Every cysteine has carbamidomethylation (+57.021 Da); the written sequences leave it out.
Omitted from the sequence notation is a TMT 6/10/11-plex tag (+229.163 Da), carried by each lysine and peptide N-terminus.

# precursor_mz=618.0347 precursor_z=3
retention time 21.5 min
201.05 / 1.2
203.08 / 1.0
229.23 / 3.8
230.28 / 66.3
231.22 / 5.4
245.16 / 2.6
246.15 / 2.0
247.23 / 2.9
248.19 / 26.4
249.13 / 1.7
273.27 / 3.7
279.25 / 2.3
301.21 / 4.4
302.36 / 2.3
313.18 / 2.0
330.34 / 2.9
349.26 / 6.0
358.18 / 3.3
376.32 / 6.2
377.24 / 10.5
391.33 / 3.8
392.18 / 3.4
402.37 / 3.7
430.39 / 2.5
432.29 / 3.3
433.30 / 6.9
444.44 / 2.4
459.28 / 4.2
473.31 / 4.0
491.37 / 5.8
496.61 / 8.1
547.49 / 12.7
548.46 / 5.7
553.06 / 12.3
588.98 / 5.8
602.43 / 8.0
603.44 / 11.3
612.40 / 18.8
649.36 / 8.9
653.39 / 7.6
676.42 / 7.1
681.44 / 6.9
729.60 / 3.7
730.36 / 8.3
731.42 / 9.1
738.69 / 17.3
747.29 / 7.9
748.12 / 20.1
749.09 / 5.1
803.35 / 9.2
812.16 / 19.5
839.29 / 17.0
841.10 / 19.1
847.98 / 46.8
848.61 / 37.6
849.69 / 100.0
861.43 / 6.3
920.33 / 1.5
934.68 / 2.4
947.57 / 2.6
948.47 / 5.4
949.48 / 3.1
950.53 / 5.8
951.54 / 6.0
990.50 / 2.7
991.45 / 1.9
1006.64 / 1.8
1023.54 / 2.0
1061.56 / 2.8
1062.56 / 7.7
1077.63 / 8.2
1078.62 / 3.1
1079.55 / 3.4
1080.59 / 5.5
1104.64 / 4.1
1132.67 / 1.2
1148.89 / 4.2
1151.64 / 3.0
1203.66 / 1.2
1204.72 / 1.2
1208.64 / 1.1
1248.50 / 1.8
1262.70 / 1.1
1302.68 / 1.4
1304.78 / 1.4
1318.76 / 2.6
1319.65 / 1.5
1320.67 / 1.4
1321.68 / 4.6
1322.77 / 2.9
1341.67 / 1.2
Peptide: FNGTVKAENGK
Chance of being right: 99%
Elemental formula: C74[13C]12H141N18[15N]3O23
Calculated monoisotopic mass: 1851.0823 Da
Error: -0.0 ppm
Bond coverage: 10 of 10
Measured neutral mass: 1851.082 Da
Residues the ladder does not order: none
Peak assignments: p-H2O^3+ (612.40), y(10)^2+ (738.69), y(3) (547.49), y(6)^2+ (553.06), b(1) (377.24), b(5)-NH3 (731.42), b(4) (649.36), y(7)^2+ (602.43), y(5) (747.29), y(4) (676.42), y(2) (433.30), y(9)^2+ (681.44), y(1) (376.32), a(1) (349.26), b(7)^2+ (588.98), b(2) (491.37), y(6) (1104.64), b(2)-H2O (473.31), y(8) (1304.78)

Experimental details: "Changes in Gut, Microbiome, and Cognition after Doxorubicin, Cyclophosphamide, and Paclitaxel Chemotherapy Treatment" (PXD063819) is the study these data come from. Biological source: Mus musculus. Protease for the digest: trypsin. The instrument was Orbitrap Eclipse. Fragment tolerance: 0.5 m/z.